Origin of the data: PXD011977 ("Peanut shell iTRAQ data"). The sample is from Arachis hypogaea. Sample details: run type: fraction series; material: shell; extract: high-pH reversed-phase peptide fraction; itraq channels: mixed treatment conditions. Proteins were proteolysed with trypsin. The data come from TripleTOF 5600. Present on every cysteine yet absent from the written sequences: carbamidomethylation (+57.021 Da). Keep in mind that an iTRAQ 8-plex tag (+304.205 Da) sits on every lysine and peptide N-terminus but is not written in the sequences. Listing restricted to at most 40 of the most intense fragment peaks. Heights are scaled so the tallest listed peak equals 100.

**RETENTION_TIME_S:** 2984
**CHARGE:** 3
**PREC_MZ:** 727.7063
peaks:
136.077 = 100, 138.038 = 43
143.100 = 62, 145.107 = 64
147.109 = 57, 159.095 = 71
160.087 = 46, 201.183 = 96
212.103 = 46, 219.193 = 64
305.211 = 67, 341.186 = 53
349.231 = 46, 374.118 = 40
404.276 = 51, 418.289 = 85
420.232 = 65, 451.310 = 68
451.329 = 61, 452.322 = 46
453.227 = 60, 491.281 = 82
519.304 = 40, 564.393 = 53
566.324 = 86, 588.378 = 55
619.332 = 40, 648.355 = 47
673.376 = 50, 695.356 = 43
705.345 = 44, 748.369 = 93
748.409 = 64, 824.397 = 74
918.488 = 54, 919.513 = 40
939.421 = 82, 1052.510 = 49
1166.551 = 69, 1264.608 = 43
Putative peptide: WQEVAPNIDEELFMR
Certainty: 99%
Formula: C91[13C]7H149N24[15N]O29S
Precursor mass error: +4.2 ppm
Share of listed intensity explained: 21%
Bonds covered: 7 of 14
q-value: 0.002
Order taken from the database: W1-A5, E11-L12, F13-R15
Fragment assignments: 305.211 -> cleaved tag, 453.227 -> y3, 695.356 -> y5, 824.397 -> y6, 918.488 -> b5, 939.421 -> y7, 1052.510 -> y8, 1166.551 -> y9